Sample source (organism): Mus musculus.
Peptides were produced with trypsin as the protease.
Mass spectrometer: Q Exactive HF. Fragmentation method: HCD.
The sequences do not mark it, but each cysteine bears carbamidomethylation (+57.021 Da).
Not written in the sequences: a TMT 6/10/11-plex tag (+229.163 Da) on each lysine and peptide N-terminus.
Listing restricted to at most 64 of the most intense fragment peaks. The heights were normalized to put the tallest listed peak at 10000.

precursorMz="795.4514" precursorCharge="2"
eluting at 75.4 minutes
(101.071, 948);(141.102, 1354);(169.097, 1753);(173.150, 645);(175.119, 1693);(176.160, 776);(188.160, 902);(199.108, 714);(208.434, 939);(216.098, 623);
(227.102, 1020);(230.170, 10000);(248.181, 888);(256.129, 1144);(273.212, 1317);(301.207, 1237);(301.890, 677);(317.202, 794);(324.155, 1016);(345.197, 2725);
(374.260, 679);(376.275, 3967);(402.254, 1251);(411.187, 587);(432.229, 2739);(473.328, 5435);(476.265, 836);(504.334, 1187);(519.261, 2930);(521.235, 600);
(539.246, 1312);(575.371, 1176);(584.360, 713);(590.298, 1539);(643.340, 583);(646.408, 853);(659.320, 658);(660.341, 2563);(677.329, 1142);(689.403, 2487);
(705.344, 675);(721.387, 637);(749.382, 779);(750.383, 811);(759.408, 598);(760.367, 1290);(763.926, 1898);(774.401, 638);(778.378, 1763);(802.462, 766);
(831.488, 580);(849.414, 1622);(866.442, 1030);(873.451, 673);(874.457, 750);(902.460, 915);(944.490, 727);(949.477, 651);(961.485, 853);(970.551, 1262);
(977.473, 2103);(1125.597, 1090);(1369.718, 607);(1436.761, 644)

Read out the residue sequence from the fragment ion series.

Precursor (2+) at m/z 795.4514: neutral mass 1588.888 Da.

y ladder, starting at 19.018 for water plus a proton, read from the C-terminus:
y1 376.275: +357.257 = K(+229.16)
y? 504.334: +128.059 = possibly Q, or A + G (order not shown)
y? 575.371: +71.037 = A
y? 646.408: +71.037 = A
y? 831.488: +185.080 = possibly A + N, or G + Q (order not shown)
Going from the last y ion to the whole peptide (MH+): 758.41 = a gap that this step does not resolve

From the N-terminus, the b series, with one proton (1.007) as its origin:
b1 317.202: +316.195 = S with the terminal +229.16
b2 432.229: +115.027 = D
b4 660.341: +228.112 = possibly D + L/I, or E + V, or M + P (order not shown)
b5 759.408: +99.067 = V
b6 873.451: +114.043 = N
b7 944.490: +71.039 = A

Reading, N- to C-terminus: SD(228.112 Da)VNAAA(128.059 Da)K (unresolved stretches are given as masses).

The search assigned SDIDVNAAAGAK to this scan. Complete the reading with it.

ID accounts for the 228.112 gap (calc. 228.111).
GA accounts for the 128.059 gap (calc. 128.059).
Peptide mass: 1588.883 Da (calculated).

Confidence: near certain, 99%
Marked peaks: {"y1": 376.275, "y3": 504.334, "y4": 575.371, "y5": 646.408, "y7": 831.488, "b1": 317.202, "b2": 432.229, "b4": 660.341, "b5": 759.408, "b6": 873.451, "b7": 944.490, "whole tag": 230.170, "b6 13C": 874.457}